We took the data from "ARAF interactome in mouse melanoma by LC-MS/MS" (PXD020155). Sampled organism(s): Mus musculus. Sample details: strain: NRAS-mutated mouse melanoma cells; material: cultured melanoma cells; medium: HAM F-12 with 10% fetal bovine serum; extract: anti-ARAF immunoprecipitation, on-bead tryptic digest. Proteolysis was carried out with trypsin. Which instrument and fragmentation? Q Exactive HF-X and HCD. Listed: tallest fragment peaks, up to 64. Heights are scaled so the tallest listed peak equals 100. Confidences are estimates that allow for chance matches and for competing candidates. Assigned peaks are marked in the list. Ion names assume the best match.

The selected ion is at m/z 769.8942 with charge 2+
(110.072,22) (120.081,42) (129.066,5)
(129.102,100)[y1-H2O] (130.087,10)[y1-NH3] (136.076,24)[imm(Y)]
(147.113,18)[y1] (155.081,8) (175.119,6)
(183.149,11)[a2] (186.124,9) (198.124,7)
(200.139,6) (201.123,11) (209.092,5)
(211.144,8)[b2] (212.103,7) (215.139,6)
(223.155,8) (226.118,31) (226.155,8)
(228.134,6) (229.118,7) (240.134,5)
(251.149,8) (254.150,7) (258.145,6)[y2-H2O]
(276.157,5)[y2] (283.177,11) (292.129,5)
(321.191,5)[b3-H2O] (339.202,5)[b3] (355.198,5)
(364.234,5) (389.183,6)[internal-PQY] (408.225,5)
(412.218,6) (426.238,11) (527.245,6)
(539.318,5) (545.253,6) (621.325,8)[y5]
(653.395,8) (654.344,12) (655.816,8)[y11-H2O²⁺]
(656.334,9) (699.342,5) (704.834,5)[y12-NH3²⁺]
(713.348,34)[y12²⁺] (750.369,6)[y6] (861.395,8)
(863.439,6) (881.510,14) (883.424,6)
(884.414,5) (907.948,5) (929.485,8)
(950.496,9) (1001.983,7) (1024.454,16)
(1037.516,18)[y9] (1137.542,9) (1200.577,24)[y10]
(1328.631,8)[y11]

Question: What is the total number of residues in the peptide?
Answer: 13 residues.

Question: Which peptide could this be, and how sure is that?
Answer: LPQYSSLETMLEK - 99%

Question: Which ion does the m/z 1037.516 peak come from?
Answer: m/z 1037.516: y9, the last 9 residues (SSLETMLEK), charge 1+.